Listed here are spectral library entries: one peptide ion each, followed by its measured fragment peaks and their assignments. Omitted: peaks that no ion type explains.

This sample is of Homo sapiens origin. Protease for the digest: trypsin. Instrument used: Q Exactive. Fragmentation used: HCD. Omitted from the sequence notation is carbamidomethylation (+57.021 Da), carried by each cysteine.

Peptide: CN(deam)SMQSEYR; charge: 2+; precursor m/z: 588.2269
m/z = 554.256 | y = 100 | label = y4
m/z = 133.043 | y = 99 | label = a1
m/z = 682.315 | y = 79 | label = y5
m/z = 338.182 | y = 71 | label = y2
m/z = 175.119 | y = 68 | label = y1
m/z = 813.355 | y = 63 | label = y6
m/z = 900.386 | y = 52 | label = y7
m/z = 363.097 | y = 45 | label = b3
m/z = 579.709 | y = 39 | label = precursor-NH3 2+
m/z = 276.065 | y = 37 | label = b2
m/z = 1015.415 | y = 29 | label = y8
m/z = 101.071 | y = 27 | label = Q immonium
m/z = 345.086 | y = 25 | label = b3-H2O
m/z = 467.225 | y = 25 | label = y3
m/z = 104.053 | y = 23 | label = M immonium
m/z = 665.287 | y = 20 | label = y5-NH3
m/z = 346.068 | y = 17 | label = b3-NH3
m/z = 84.045 | y = 15 | label = E-H2O immonium
m/z = 102.055 | y = 14 | label = E immonium
m/z = 136.076 | y = 12 | label = Y immonium
m/z = 664.305 | y = 12 | label = y5-H2O
m/z = 494.135 | y = 11 | label = b4
m/z = 259.037 | y = 9 | label = b2-NH3
How sure: high, 99%

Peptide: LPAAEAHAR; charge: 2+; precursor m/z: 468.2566
m/z = 411.714 | y = 100 | label = y8 2+
m/z = 725.368 | y = 16 | label = y7
m/z = 183.149 | y = 13 | label = a2
m/z = 654.332 | y = 12 | label = y6
m/z = 169.097 | y = 10 | label = internal PA
m/z = 211.144 | y = 9 | label = b2
m/z = 454.252 | y = 8 | label = y4
m/z = 583.294 | y = 7 | label = y5
m/z = 175.119 | y = 5 | label = y1
m/z = 240.134 | y = 4 | label = internal PAA
m/z = 363.187 | y = 4 | label = y7 2+
m/z = 282.181 | y = 4 | label = b3
m/z = 327.670 | y = 4 | label = y6 2+
m/z = 383.215 | y = 3 | label = y3
m/z = 822.419 | y = 2 | label = y8
m/z = 369.176 | y = 2 | label = internal PAAE
m/z = 246.158 | y = 2 | label = y2
m/z = 325.225 | y = 2 | label = a4
m/z = 402.709 | y = 1 | label = y8-H2O 2+
m/z = 353.219 | y = 1 | label = b4
How sure: high, 99%